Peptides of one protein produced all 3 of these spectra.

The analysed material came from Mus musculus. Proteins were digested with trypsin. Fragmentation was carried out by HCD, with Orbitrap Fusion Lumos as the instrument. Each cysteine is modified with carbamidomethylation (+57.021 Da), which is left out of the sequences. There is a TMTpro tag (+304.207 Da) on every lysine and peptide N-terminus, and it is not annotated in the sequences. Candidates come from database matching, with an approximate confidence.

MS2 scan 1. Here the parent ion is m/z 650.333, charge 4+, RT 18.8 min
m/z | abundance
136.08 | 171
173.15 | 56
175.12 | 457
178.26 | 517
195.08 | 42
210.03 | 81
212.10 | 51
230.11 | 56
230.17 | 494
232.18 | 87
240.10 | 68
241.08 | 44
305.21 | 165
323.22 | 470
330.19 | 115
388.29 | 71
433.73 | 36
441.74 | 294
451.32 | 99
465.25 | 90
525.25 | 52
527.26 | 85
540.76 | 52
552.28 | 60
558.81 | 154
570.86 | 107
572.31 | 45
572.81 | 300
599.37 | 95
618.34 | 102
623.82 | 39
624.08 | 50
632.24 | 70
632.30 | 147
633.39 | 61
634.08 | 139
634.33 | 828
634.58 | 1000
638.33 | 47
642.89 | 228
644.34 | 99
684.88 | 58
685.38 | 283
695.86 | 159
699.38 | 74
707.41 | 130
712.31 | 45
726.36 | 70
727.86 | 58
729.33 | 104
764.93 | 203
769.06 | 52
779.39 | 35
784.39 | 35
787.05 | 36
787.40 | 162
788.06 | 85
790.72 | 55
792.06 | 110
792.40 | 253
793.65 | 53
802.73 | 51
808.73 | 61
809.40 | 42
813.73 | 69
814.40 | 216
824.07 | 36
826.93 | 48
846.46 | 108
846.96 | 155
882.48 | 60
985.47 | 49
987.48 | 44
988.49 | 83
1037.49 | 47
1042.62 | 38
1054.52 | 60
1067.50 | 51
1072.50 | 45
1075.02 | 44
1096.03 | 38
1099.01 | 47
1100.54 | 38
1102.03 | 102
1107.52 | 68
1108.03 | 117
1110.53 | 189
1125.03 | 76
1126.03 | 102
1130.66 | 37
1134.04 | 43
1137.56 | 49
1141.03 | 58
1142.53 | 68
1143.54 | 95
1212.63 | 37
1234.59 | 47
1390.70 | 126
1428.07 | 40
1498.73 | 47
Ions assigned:
175.12 → y1
882.48 → y4
441.74 → y4++
1054.52 → y6
727.86 → y10++
465.25 → b1
552.28 → b2
712.31 → b3
572.81 → b4++
699.38 → b7++
808.73 → b13+++
1037.49 → y6-NH3
1137.56 → y7-CH4SO
1390.70 → y10-CH4SO
695.86 → y10-CH4SO++
792.40 → b9-H2O++
634.33 → parent-CH4SO++++
305.21 → cleaved tag
634.58 → parent-CH4SO++++ isotope
Candidate: CSCKPGVM(+15.99)GDKCDR
Confidence: firm, 99%

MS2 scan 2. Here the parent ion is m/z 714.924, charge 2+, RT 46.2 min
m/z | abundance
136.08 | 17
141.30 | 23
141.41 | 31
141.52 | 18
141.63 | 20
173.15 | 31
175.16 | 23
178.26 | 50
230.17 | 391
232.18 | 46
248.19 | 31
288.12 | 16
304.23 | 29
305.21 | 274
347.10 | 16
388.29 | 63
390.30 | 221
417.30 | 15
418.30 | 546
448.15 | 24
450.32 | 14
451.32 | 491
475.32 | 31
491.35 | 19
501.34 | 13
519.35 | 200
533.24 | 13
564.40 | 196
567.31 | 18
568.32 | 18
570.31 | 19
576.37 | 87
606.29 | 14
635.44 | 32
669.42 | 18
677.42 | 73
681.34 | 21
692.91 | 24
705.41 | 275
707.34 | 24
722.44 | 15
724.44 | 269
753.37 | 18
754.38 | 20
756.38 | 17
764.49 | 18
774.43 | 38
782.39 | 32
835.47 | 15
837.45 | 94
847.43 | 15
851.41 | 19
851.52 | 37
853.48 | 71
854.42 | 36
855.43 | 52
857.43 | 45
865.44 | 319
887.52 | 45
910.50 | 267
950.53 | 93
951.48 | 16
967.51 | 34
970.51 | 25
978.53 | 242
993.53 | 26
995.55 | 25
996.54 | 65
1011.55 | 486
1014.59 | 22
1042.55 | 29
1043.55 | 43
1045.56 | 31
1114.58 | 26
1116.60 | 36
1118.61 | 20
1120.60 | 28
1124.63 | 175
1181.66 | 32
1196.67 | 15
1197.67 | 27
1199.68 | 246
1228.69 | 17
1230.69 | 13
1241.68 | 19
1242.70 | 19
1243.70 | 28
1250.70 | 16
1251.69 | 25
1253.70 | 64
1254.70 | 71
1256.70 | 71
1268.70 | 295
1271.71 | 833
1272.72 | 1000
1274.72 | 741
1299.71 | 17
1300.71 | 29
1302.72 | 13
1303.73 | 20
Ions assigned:
451.32 → y1
564.40 → y2
724.44 → y3
853.48 → y4
910.50 → y5
1011.55 → y6
418.30 → b1
519.35 → b2
576.37 → b3
705.41 → b4
865.44 → b5
978.53 → b6
835.47 → y4-H2O
993.53 → y6-H2O
501.34 → b2-H2O
847.43 → b5-H2O
390.30 → a1
491.35 → a2
677.42 → a4
837.45 → a5
950.53 → a6
288.12 → internal TGE
347.10 → internal GEC
448.15 → internal TGEC
305.21 → cleaved tag
Candidate: LTGECLK
Confidence: firm, 99%

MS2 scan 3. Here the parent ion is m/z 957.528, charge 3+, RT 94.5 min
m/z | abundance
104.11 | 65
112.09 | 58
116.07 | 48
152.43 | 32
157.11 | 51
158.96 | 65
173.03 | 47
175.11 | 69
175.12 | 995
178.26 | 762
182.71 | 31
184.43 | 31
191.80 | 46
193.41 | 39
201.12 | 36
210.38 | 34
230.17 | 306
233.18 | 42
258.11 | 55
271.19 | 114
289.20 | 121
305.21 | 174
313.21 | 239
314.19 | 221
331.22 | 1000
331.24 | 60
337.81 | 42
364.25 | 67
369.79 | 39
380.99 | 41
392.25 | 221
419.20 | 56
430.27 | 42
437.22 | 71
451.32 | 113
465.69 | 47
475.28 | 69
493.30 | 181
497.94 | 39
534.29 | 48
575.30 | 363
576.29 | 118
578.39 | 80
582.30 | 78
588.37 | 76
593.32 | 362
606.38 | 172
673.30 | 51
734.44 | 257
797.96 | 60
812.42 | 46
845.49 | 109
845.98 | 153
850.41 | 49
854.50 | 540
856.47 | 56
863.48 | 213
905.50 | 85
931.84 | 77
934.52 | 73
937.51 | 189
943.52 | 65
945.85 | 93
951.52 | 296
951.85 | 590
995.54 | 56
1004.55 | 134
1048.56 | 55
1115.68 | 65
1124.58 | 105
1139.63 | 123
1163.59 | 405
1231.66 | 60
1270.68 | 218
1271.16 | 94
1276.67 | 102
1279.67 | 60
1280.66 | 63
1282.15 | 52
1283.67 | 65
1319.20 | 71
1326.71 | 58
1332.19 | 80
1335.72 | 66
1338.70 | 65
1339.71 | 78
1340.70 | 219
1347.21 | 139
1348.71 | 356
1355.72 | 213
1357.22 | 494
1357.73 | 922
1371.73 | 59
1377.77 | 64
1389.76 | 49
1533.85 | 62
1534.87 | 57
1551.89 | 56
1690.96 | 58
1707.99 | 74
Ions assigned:
175.12 → y1
331.22 → y2
593.32 → y4
797.96 → y10++
1707.99 → y11
854.50 → y11++
1004.55 → y14++
392.25 → b1
493.30 → b2
606.38 → b3
734.44 → b4
863.48 → b5
934.52 → b6
1048.56 → b7
1163.59 → b8
1276.67 → b9
1389.76 → b10
1139.63 → b15++
1270.68 → b17++
157.11 → y1-H2O
313.21 → y2-H2O
314.19 → y2-NH3
575.30 → y4-H2O
576.29 → y4-NH3
1690.96 → y11-NH3
845.49 → y11-H2O++
845.98 → y11-NH3++
995.54 → y14-H2O++
1124.58 → y16-NH3++
475.28 → b2-H2O
588.37 → b3-H2O
364.25 → a1
578.39 → a3
951.52 → parent-H2O+++
951.85 → parent-NH3+++
258.11 → internal QE
419.20 → internal FDR
112.09 → immonium R-NH3
305.21 → cleaved tag
Candidate: STLQEANDILNNLKDFDRR
Confidence: firm, 99%

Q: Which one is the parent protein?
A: Laminin subunit gamma-1 (Lamc1, P02468).